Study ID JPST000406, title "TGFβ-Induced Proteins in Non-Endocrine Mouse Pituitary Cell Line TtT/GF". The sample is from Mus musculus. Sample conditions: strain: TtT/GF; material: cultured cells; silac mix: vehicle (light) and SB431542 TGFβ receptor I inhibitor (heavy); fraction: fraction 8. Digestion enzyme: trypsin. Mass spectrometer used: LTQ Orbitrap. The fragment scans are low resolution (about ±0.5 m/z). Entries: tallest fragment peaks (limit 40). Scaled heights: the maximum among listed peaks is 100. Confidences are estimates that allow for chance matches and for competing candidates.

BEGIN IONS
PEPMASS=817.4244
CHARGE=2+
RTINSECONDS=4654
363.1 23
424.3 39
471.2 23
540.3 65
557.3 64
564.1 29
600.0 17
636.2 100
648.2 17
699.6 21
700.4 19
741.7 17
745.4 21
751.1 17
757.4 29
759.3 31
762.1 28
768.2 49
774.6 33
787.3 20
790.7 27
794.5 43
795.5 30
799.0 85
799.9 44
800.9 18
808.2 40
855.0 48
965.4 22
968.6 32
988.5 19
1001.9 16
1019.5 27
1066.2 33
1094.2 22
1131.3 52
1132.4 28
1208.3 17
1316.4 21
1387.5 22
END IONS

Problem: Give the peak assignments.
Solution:
m/z 540.3: y5+
m/z 768.2: y7+ +DL
m/z 855.0: y8+ +S
m/z 968.6: y9+ +L
m/z 1131.3: y10+ +Y
m/z 1316.4: y12+ +NA
m/z 1387.5: y13+ +A
m/z 1094.2: b10+
m/z 1208.3: b12+ +GG
m/z 648.2: b6-H2O+
m/z 762.1: b7-NH3+
m/z 808.2: prec-H2O++
m/z 1132.4: y10+ 13C

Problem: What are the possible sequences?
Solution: VFANAYLSDLGGC[Carbamidomethyl]IK[Label:13C(6)]
Confidence: high

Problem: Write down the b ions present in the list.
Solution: b10 and b12.